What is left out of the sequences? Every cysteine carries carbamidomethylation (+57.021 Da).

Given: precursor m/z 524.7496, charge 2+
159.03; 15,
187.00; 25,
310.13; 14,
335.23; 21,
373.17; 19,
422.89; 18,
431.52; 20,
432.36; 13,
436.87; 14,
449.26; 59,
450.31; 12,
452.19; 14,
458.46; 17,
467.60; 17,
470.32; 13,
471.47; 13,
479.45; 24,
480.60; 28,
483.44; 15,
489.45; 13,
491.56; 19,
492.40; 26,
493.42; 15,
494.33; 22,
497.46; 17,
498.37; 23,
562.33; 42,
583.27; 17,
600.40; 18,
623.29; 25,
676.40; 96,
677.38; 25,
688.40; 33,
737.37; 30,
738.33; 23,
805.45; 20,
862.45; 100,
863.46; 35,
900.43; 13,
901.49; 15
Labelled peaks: y3 = 335.23, y4 = 449.26, y5 = 562.33, y6 = 676.40, y7 = 805.45, y8 = 862.45, b2 = 187.00, b4 = 373.17, b6 = 600.40, b6-17 = 583.27, a2 = 159.03, y4+i = 450.31, y6+i = 677.38, y8+i = 863.46
Top hit: N[Deamidated]AGENLNTSK
Confidence in the match: high
Competing matches: none close
Mods: deamidation on N1
Molecular formula: C41H69N13O19
Precursor mass error: +1.3 ppm
Share of listed intensity explained: 51%
Cleavages seen: 6 of 9
Protein match: LppA family lipoprotein (mhp682, Q5ZZM5)
Species: Mesomycoplasma hyopneumoniae
Measured neutral mass: 1047.485 Da

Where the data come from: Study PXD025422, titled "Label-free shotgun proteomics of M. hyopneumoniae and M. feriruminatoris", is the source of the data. Organisms in this study: Mesomycoplasma hyopneumoniae 232 and Mycoplasma feriruminatoris. Recorded for this sample: strain: 232; material: cells; medium: Hayflick medium without glucose with 0.5% sodium pyruvate; time: 48 h growth. The proteins were cleaved with trypsin. For these measurements the instrument was LTQ Orbitrap Velos and fragmentation was done by CID. Fragment masses are of low resolution, good to about 0.5 m/z.